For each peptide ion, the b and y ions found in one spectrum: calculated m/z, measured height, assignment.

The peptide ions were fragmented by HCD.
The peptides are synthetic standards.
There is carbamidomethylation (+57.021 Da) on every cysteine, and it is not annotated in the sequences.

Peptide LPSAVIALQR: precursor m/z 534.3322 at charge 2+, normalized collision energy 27
<peaks>
175.119 -- 3 "y(1)"
211.144 -- 13 "b(2)"
298.176 -- 5 "b(3)"
303.178 -- 3 "y(2)"
350.229 -- 1 "y(6) 2+"
369.213 -- 8 "b(4)"
416.262 -- 7 "y(3)"
468.282 -- 14 "b(5)"
477.790 -- 100 "y(9) 2+"
487.299 -- 21 "y(4)"
581.366 -- 3 "b(6)"
600.383 -- 37 "y(5)"
652.403 -- 2 "b(7)"
699.451 -- 19 "y(6)"
770.488 -- 13 "y(7)"
857.520 -- 40 "y(8)"
954.573 -- 9 "y(9)"
</peaks>

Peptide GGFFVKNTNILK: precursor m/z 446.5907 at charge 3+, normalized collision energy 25
<peaks>
115.050 -- 7 "b(2)"
147.113 -- 11 "y(1)"
260.197 -- 9 "y(2)"
262.119 -- 11 "b(3)"
373.281 -- 6 "y(3)"
409.187 -- 3 "b(4)"
415.758 -- 25 "y(7) 2+"
426.224 -- 1 "b(8) 2+"
465.293 -- 45 "y(8) 2+"
487.324 -- 6 "y(4)"
508.255 -- 2 "b(5)"
538.827 -- 100 "y(9) 2+"
588.372 -- 6 "y(5)"
612.361 -- 29 "y(10) 2+"
640.872 -- 4 "y(11) 2+"
702.414 -- 22 "y(6)"
750.393 -- 2 "b(7)"
830.509 -- 13 "y(7)"
851.441 -- 2 "b(8)"
929.578 -- 2 "y(8)"
965.484 -- 2 "b(9)"
</peaks>

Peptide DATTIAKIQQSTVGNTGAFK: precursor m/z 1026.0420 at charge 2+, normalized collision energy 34
<peaks>
147.113 -- 47 "y(1)"
187.071 -- 45 "b(2)"
288.119 -- 39 "b(3)"
294.181 -- 79 "y(2)"
365.218 -- 21 "y(3)"
389.167 -- 66 "b(4)"
422.240 -- 53 "y(4)"
502.251 -- 34 "b(5)"
523.287 -- 61 "y(5)"
555.283 -- 34 "y(11) 2+"
573.288 -- 26 "b(6)"
637.330 -- 21 "y(6)"
694.352 -- 100 "y(7)"
701.383 -- 8 "b(7)"
739.902 -- 18 "y(14) 2+"
775.420 -- 21 "y(15) 2+"
793.420 -- 39 "y(8)"
814.467 -- 58 "b(8)"
894.468 -- 26 "y(9)"
942.525 -- 13 "b(9)"
981.500 -- 58 "y(10)"
1070.584 -- 8 "b(10)"
1109.559 -- 32 "y(11)"
1237.617 -- 42 "y(12)"
1350.701 -- 32 "y(13)"
1478.796 -- 11 "y(14)"
1549.833 -- 8 "y(15)"
</peaks>

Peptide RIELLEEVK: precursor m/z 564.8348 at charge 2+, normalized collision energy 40
<peaks>
147.113 -- 72 "y(1)"
246.181 -- 31 "y(2)"
270.192 -- 2 "b(2)"
375.224 -- 2 "y(3)"
399.235 -- 16 "b(3)"
512.319 -- 34 "b(4)"
625.403 -- 46 "b(5)"
754.446 -- 91 "b(6)"
883.488 -- 100 "b(7)"
982.557 -- 8 "b(8)"
</peaks>

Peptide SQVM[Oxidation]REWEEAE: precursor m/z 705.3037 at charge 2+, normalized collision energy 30
<peaks>
148.060 -- 73 "y(1)"
216.098 -- 100 "b(2)"
219.098 -- 83 "y(2)"
315.166 -- 16 "b(3)"
348.140 -- 10 "y(3)"
462.202 -- 5 "b(4)"
467.216 -- 15 "b(7) 2+"
477.183 -- 6 "y(4)"
531.737 -- 41 "b(8) 2+"
596.259 -- 47 "b(9) 2+"
618.303 -- 13 "b(5)"
631.777 -- 12 "b(10) 2+"
747.345 -- 37 "b(6)"
933.425 -- 56 "b(7)"
948.406 -- 19 "y(7)"
1062.467 -- 61 "b(8)"
1095.441 -- 17 "y(8)"
1191.510 -- 54 "b(9)"
1194.510 -- 28 "y(9)"
1262.547 -- 14 "b(10)"
</peaks>

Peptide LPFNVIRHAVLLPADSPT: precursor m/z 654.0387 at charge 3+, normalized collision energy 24
<peaks>
217.118 -- 100 "y(2)"
304.150 -- 10 "y(3)"
524.806 -- 5 "b(9) 2+"
574.340 -- 11 "b(10) 2+"
587.267 -- 4 "y(6)"
630.882 -- 29 "b(11) 2+"
687.424 -- 50 "b(12) 2+"
735.951 -- 3 "b(13) 2+"
771.469 -- 10 "b(14) 2+"
828.983 -- 35 "b(15) 2+"
872.499 -- 92 "b(16) 2+"
1048.605 -- 1 "b(9)"
1147.673 -- 3 "b(10)"
1260.758 -- 3 "b(11)"
1373.842 -- 9 "b(12)"
</peaks>